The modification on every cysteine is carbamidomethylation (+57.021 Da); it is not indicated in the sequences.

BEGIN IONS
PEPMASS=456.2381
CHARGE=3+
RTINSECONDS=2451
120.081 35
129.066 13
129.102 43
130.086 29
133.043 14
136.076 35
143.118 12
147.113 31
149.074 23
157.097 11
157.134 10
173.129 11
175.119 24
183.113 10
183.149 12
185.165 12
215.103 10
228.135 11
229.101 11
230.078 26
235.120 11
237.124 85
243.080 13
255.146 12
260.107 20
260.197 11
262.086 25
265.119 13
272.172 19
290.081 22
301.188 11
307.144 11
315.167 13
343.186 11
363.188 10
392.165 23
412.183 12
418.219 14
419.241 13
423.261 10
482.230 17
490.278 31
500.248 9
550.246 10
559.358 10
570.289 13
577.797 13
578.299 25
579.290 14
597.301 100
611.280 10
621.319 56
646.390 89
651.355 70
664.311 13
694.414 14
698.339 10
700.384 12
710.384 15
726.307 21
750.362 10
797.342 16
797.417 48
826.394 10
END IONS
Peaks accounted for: 147.113 y1, 363.188 y3, 500.248 y4, 597.301 y5, 710.384 y6, 797.417 y7, 129.066 b2, 228.135 b3, 570.289 b7, 129.102 y1-H2O, 130.086 y1-NH3, 579.290 y5-H2O, 230.078 internal DGG, 315.167 internal GGLS
Top candidate: GAVDGGLSIPHS[Formyl]TK
Posterior probability: 55%
Other contenders: GAVDGGLSIPHST[Formyl]K (30%)
Measured neutral mass: 1365.692 Da

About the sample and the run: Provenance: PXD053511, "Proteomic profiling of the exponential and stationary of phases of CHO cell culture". Sample from Cricetulus griseus. Proteins were proteolysed with trypsin. Instrument = Orbitrap Eclipse; fragmentation = HCD.